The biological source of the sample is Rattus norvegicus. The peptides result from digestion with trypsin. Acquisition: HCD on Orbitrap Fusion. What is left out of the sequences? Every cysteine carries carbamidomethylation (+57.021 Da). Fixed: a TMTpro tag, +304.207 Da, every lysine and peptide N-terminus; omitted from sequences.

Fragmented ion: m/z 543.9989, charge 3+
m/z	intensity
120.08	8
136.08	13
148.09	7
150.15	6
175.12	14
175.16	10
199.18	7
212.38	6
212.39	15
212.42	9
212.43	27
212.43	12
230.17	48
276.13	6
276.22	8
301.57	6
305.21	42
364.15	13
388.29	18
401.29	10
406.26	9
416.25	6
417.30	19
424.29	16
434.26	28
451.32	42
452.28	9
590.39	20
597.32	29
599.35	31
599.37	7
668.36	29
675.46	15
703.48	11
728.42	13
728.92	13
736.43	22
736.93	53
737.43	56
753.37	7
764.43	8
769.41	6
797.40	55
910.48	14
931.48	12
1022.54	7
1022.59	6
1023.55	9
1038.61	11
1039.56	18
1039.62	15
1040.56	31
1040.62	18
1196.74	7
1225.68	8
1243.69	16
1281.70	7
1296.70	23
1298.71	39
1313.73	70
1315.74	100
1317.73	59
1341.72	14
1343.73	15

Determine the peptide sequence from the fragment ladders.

With m/z 543.9989 and charge 3+, the precursor has a neutral mass of 1628.975 Da.

b ladder, read from the N-terminal end, beginning with a proton (1.007):
b1 434.26: +433.25 = E with the terminal +304.21
b2 597.32: +163.06 = Y
b3 668.36: +71.04 = A
b4 797.40: +129.04 = E
b5 910.48: +113.08 = L/I
Last b ion to whole peptide (MH+, less water): 701.49 = an open gap

Result: EYAEL<701.49>, incomplete where a mass is shown. Mass does not tell L from I, so L stands for either.

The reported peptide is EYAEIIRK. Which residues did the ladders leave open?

IRK(tmtpro) accounts for the 701.49 gap (calc. 701.487).
Its calculated mass is 1628.975 Da, and the precursor gives 1628.975.

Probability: 99%
Fragment annotation:
* 797.40 = b(4)
* 305.21 = cleaved tag
* 451.32 = y(1)
* 668.36 = b(3)
* 597.32 = b(2)
* 434.26 = b(1)
* 590.39 = y(2)-NH3
* 417.30 = y(4)^2
* 910.48 = b(5)
* 136.08 = imm Y
* 364.15 = internal YAE
* 703.48 = y(3)-NH3
* 406.26 = a(1)
* 1196.74 = y(7)
* 769.41 = a(4)